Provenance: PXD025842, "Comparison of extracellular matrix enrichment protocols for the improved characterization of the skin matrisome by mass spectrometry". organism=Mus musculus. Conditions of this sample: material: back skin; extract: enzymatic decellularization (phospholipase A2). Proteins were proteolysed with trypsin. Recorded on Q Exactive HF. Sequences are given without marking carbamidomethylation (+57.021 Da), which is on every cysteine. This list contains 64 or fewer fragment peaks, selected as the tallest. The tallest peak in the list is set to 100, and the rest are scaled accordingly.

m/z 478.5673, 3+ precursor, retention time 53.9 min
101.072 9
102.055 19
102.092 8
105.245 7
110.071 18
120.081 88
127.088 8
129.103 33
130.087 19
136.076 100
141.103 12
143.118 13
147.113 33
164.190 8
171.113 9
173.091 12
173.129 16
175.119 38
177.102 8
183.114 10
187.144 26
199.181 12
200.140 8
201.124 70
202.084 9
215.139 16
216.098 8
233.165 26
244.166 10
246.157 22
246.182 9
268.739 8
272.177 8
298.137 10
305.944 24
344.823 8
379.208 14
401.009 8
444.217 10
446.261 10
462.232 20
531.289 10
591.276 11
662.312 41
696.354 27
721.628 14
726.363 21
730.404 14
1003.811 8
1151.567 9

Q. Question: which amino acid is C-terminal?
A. R = arginine.

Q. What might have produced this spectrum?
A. NSLENTLAESEAR, probability 0.99

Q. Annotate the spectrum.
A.
* 662.312 = y6
* 175.119 = y1
* 246.157 = y2
* 462.232 = y4
* 102.055 = imm. E
* 591.276 = y5
* 298.137 = b3-17
* 202.084 = b2

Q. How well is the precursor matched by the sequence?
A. Computed m/z 478.5671, giving +0.5 ppm error.

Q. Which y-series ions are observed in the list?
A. y1, y2, y4, y5 and y6.

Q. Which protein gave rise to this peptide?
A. Keratin, type I cuticular Ha3-II (Krt33b, Q61897), residues 294 to 306.

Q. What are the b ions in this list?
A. b2.